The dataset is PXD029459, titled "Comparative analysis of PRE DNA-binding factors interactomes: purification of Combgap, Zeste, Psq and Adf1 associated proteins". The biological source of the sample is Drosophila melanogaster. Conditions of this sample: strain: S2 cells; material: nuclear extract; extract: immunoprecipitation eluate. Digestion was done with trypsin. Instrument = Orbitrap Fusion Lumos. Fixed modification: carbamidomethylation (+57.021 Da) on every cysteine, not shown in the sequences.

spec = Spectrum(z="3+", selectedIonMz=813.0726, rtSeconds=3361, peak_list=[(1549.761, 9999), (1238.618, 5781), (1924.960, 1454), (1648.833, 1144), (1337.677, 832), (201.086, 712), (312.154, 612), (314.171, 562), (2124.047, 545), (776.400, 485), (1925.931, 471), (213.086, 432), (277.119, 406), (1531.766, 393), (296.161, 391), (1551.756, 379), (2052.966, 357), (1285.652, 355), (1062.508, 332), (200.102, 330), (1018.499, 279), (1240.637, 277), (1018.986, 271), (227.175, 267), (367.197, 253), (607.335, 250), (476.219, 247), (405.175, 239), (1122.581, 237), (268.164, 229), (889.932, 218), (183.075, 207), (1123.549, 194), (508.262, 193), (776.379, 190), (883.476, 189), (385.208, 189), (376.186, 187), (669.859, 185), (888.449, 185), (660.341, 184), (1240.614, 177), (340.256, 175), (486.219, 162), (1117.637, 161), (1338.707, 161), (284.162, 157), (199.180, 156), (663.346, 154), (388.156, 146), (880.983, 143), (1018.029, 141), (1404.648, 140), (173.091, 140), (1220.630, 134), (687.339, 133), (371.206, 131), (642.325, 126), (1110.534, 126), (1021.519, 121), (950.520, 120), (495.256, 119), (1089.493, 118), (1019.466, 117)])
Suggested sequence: EAIAQFEVPDVPEEYIVHSHK, high
Mods: none
Calculated mass: 2436.1961 Da
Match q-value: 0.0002
Protein's organism: Drosophila melanogaster
Fragment matches: 1549.761 (y13) | 1238.618 (y10) | 1924.960 (y16) | 1648.833 (y14) | 1337.677 (y11) | 201.086 (b2) | 312.154 (internal VPD) | 314.171 (b3) | 2124.047 (y18) | 213.086 (internal PD) | 277.119 (internal FE) | 1531.766 (y13-H2O) | 296.161 (b3-H2O) | 2052.966 (y17) | 1062.508 (y18^2) | 200.102 (internal AQ) | 1018.499 (y17-NH3^2) | 367.197 (b4-H2O) | 607.335 (y5) | 405.175 (internal QFE) | 183.075 (b2-H2O) | 1123.549 (y9-H2O) | 508.262 (y4) | 883.476 (y7) | 385.208 (b4) | 376.186 (internal FEV) | 888.449 (b8) | 660.341 (b6) | 173.091 (a2) | 1220.630 (y10-H2O) | 371.206 (y3) | 642.325 (b6-H2O) | 1110.534 (y19-NH3^2) | 495.256 (b5-H2O)